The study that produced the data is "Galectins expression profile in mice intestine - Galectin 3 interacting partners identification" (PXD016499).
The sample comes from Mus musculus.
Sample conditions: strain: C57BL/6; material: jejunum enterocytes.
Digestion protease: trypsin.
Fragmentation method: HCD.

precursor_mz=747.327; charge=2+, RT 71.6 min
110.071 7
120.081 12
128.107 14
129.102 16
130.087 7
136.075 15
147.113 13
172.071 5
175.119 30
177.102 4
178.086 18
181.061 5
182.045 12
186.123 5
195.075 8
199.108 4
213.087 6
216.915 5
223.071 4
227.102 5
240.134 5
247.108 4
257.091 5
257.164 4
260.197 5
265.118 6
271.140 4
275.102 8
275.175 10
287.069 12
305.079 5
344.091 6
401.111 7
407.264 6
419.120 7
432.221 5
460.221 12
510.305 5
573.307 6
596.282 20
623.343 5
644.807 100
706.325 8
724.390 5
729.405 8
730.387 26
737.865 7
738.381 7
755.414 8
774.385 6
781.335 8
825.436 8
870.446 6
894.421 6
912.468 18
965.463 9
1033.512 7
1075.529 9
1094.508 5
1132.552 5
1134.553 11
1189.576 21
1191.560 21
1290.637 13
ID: (+42.01)-DM(+15.99)GGYSTTTDFIK [moderate]
What each peak is:
110.071 7 unknown
120.081 12 Imm-F
128.107 14 unknown
129.102 16 y1-H2O
130.087 7 y1-NH3
136.075 15 Imm-Y
147.113 13 y1
172.071 5 unknown
175.119 30 unknown
177.102 4 unknown
178.086 18 unknown
181.061 5 unknown
182.045 12 unknown
186.123 5 unknown
195.075 8 unknown
199.108 4 unknown
213.087 6 unknown
216.915 5 unknown
223.071 4 unknown
227.102 5 unknown
240.134 5 unknown
247.108 4 unknown
257.091 5 unknown
257.164 4 unknown
260.197 5 y2
265.118 6 unknown
271.140 4 unknown
275.102 8 unknown
275.175 10 unknown
287.069 12 b2-H2O
305.079 5 b2
344.091 6 b3-H2O
401.111 7 b4-H2O
407.264 6 y3
419.120 7 b4
432.221 5 unknown
460.221 12 unknown
510.305 5 unknown
573.307 6 unknown
596.282 20 unknown
623.343 5 y5
644.807 100 unknown
706.325 8 unknown
724.390 5 y6
729.405 8 unknown
730.387 26 unknown
737.865 7 unknown
738.381 7 unknown
755.414 8 unknown
774.385 6 unknown
781.335 8 unknown
825.436 8 y7
870.446 6 unknown
894.421 6 unknown
912.468 18 y8
965.463 9 unknown
1033.512 7 unknown
1075.529 9 y9
1094.508 5 unknown
1132.552 5 y10
1134.553 11 unknown
1189.576 21 y11
1191.560 21 unknown
1290.637 13 unknown